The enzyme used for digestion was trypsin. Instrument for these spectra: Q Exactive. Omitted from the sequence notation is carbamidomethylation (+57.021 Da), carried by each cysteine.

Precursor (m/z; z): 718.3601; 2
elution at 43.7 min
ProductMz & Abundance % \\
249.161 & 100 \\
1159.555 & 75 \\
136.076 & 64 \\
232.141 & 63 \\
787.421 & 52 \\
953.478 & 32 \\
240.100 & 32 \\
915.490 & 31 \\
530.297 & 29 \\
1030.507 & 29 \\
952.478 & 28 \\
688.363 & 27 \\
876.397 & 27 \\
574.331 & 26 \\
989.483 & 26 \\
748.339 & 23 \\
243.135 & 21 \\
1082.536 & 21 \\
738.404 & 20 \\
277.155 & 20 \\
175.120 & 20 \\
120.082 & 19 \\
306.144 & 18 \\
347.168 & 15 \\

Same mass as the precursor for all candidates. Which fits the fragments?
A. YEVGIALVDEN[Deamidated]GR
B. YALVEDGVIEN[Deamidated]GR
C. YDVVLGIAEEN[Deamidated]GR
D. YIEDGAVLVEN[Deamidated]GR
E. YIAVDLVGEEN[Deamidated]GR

D, namely YIEDGAVLVEN[Deamidated]GR. Totals of matched b and y ions: 3 for A, 5 for B, 3 for C, 10 for D and 5 for E.

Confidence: 99%
Peak labels:
| m/z | ion |
|---|---|
| 136.076 | imm. Y |
| 175.120 | y_1 |
| 232.141 | y_2 |
| 243.135 | int IE |
| 249.161 | a_2 |
| 277.155 | b_2 |
| 347.168 | y_3 |
| 688.363 | y_6 |
| 748.339 | b_7 |
| 787.421 | y_7 |
| 915.490 | y_9 |
| 1030.507 | y_10 |
| 1159.555 | y_11 |